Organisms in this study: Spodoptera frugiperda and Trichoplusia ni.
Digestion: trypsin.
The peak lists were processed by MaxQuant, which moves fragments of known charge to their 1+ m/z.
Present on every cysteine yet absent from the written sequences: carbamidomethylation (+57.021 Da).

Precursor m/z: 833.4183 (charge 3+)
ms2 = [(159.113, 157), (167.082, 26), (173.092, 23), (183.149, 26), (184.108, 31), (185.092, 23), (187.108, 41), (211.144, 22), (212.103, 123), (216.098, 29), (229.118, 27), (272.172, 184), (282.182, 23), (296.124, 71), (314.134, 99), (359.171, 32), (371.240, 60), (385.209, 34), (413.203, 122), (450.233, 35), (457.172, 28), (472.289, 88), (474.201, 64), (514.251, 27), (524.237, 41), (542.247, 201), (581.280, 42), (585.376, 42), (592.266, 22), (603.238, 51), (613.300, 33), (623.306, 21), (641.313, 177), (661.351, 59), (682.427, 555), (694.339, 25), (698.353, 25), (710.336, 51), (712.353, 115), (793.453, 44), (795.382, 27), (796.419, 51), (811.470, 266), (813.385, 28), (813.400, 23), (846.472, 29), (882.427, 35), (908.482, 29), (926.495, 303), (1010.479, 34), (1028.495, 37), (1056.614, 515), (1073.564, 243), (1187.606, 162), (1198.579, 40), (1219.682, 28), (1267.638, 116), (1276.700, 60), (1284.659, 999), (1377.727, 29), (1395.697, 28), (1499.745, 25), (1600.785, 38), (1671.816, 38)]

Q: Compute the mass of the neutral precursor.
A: The neutral mass is 2497.233 Da, from (m/z − 1.00728) × 3.

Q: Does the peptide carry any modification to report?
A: None to report.

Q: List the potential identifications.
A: SVPSEVEVATSQPNFDEPLTVPR, almost certain, 98%

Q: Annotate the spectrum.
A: {"272.17": "y2", "371.24": "y3", "472.29": "y4", "585.38": "y5", "682.43": "y6", "811.47": "y7", "926.50": "y8", "1073.56": "y9", "1187.61": "y10", "1284.66": "y11", "1499.75": "y13", "1600.79": "y14", "1671.82": "y15", "187.11": "b2", "793.45": "y7-18", "908.48": "y8-18", "1267.64": "y11-17", "1395.70": "y12-17", "698.35": "y12-17^2", "710.34": "b7-18", "159.11": "a2", "167.08": "internal PS-18", "173.09": "internal AT", "183.15": "internal PL-28", "184.11": "internal PN-28", "185.09": "internal PS", "211.14": "internal PL", "212.10": "internal PN", "216.10": "internal SQ", "229.12": "internal EV", "296.12": "internal PSE-18", "314.13": "internal PSE", "359.17": "internal PNF", "413.20": "internal VPSE", "474.20": "internal PNFD", "542.25": "internal PSEVE", "603.24": "internal PNFDE", "641.31": "internal PSEVEV"}

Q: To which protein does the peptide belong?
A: Large subunit GTPase 1 homolog (LOC113497577, A0A7E5VXX6, Trichoplusia ni), residues 84 to 106.

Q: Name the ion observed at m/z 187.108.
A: Ion: b2. m/z: 187.108. Corresponds to the first 2 residues (SV), charge 1+.